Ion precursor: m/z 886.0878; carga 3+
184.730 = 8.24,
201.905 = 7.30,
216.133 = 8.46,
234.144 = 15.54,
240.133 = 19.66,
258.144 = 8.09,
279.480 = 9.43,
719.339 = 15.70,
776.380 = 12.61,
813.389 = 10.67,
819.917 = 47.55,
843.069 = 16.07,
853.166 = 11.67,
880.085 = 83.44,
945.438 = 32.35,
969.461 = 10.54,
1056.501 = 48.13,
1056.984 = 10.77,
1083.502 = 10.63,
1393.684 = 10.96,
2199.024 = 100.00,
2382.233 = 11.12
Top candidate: EAEKSGEATDGARPQALPEPMQESK (fairly confident, 90%)
Chemical formula: C109H178N32O43S | Cleavages seen: 9 of 24 | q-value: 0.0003 | From protein: Chromogranin-A (CHGA, P10645) | Position in protein: 138-162 | Organism: Homo sapiens | Observed mass: 2655.242 Da | Order not fixed by the main ion series: A2-E3, G6-D10, G11-L17, P18-E19, P20-M21, Q22-E23, S24-K25
Marked peaks: y_2-H2O (216.133); y_2 (234.144); internal-EK-H2O (240.133); internal-EK (258.144); y_6 (719.339); y_22³⁺ (776.380); y_15²⁺ (819.917); y_24³⁺ (843.069); p-H2O³⁺ (880.085); y_8 (945.438); b_19²⁺ (969.461); y_20²⁺ (1056.501); b_21²⁺ (1083.502); y_21 (2199.024)

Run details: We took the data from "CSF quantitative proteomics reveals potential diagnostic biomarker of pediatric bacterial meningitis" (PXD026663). The origin of the sample is Homo sapiens. The sample: material: cerebrospinal fluid. Protease used: trypsin. Run on Q Exactive. Processing: isotope clusters collapsed and converted to charge 1; other peaks left as measured.